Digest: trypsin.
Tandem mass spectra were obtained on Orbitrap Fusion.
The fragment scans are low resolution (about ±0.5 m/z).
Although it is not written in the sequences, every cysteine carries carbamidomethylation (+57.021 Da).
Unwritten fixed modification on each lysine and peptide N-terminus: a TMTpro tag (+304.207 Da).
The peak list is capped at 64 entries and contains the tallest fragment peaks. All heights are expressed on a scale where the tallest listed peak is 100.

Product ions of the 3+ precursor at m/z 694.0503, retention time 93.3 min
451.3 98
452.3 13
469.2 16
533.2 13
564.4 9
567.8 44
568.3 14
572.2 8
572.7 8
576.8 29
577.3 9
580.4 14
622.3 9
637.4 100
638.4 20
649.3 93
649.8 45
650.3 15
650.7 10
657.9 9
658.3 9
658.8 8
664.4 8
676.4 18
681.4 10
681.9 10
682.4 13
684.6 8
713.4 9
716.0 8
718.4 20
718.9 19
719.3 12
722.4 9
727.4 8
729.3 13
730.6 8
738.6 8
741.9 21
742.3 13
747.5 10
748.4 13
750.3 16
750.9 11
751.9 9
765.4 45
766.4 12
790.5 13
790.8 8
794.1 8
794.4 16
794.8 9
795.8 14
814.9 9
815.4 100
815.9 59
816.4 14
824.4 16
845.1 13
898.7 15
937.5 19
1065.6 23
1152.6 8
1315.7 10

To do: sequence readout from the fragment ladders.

Precursor (3+) at m/z 694.0503: neutral mass 2079.129 Da.

y series, C-terminal end first, starting from the mass of water plus a proton (19.018):
y1 451.3: +432.3 = K(+304.21)
y2 637.4: +186.1 = W
y3 765.4: +128.0 = Q
Last y ion to whole peptide (MH+): 1314.7 = a gap (residues unknown)

b fragments, read from the N-terminus, starting with one proton (1.007):
b 824.4: +823.4 = a gap that may be K(+304.21) + S, after taking off the terminal +304.21 (this step gives no order)
b 937.5: +113.1 = L/I
b 1065.6: +128.1 = Q
b 1152.6: +87.0 = S
b 1315.7: +163.1 = Y
Taking water and the last b ion from MH+ leaves 746.4 = a gap (residues unknown)

Combined: [gap 823.4]LQSYQWK. These steps give only the mass of each gap. Leu and Ile weigh the same, so both are written L.

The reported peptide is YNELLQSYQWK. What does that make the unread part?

Gap 823.4 -> [TMTpro]-YNEL (823.440)
Total: 2079.129 Da calculated, 2079.129 Da from the precursor.

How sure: high
Peak assignments: y1 451.3; y2 637.4; y3 765.4; y6^2 572.7; b4 824.4; b5 937.5; b5^2 469.2; b6 1065.6; b6^2 533.2; b7 1152.6; b7^2 576.8; b8 1315.7; b8^2 658.3; b9^2 722.4; b10^2 815.4; y3-17 748.4; b7-18^2 567.8; b8-18^2 649.3; b9-18^2 713.4; y1 isotope 452.3; y2 isotope 638.4; y3 isotope 766.4